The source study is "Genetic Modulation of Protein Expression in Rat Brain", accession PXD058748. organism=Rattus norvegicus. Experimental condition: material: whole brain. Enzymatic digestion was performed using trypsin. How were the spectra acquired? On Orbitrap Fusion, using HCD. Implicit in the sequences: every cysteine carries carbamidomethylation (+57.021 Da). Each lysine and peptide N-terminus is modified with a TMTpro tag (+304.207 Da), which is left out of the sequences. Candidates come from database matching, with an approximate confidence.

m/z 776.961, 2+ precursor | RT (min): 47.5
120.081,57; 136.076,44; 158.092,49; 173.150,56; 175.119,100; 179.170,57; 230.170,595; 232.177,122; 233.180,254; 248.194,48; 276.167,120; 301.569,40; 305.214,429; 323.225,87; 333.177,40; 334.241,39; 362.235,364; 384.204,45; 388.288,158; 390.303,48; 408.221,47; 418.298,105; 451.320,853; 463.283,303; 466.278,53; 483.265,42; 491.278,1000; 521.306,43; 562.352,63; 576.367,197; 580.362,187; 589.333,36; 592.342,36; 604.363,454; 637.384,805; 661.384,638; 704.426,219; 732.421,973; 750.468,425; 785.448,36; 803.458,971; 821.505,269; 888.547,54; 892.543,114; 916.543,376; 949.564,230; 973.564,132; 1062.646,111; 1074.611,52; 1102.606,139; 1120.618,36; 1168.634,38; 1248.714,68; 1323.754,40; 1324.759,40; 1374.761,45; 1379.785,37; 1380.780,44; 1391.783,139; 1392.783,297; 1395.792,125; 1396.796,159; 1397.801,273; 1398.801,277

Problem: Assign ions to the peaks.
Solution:
305.214 → cleaved tag
334.241 → a1
362.235 → b1
451.320 → y1
463.283 → a2
466.278 → y7-H2O^2+
491.278 → b2
562.352 → y2-H2O
576.367 → a3
580.362 → y2
604.363 → b3
637.384 → y3
661.384 → b4
704.426 → a5
732.421 → b5
750.468 → y4
785.448 → b6-H2O
803.458 → b6
821.505 → y5
888.547 → a7
892.543 → y6
916.543 → b7
949.564 → y7
973.564 → b8
1062.646 → y8
1074.611 → a9
1102.606 → b9

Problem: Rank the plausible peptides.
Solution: GELGAALGEK
Match confidence: 0.99

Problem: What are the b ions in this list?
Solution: b1, b2, b3, b4, b5, b6, b7, b8 and b9.

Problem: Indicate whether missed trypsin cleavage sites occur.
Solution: None.

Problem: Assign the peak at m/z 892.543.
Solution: At m/z 892.543: y6, corresponding to the last 6 residues (AALGEK), charge 1+.